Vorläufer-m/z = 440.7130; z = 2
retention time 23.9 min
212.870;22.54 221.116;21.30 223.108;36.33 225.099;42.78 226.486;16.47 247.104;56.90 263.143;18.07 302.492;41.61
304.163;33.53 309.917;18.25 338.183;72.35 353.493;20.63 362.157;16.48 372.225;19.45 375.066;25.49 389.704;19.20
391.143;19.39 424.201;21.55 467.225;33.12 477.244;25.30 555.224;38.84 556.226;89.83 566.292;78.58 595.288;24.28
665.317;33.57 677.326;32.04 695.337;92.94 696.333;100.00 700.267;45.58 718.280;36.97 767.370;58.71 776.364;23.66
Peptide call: NAEVEYR (good, 95%)
Modified residues: none | Chemical formula: C37H57N11O14 | Bond coverage: 4 of 6 | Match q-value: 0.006 | Source protein: Cadherin-10 (CDH10, Q9Y6N8) | Position in protein: 301-307 | Protein's organism: Homo sapiens | Measured neutral mass: 879.411 Da
Matched peaks:
212.870;22.54 [none] 221.116;21.30 [none] 223.108;36.33 [none] 225.099;42.78 [none] 226.486;16.47 [none] 247.104;56.90 [none] 263.143;18.07 [none] 302.492;41.61 [none]
304.163;33.53 [none] 309.917;18.25 [none] 338.183;72.35 [y2] 353.493;20.63 [none] 362.157;16.48 [none] 372.225;19.45 [none] 375.066;25.49 [none] 389.704;19.20 [none]
391.143;19.39 [none] 424.201;21.55 [none] 467.225;33.12 [y3] 477.244;25.30 [none] 555.224;38.84 [none] 556.226;89.83 [none] 566.292;78.58 [y4] 595.288;24.28 [none]
665.317;33.57 [none] 677.326;32.04 [y5-18] 695.337;92.94 [y5] 696.333;100.00 [none] 700.267;45.58 [none] 718.280;36.97 [none] 767.370;58.71 [none] 776.364;23.66 [none]

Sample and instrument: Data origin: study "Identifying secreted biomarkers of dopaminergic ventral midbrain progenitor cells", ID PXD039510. Species of origin: Homo sapiens. Recorded for this sample: method: label-free LC-MS/MS, Q Exactive HF-X. Protease: trypsin. Tandem mass spectra were obtained by HCD.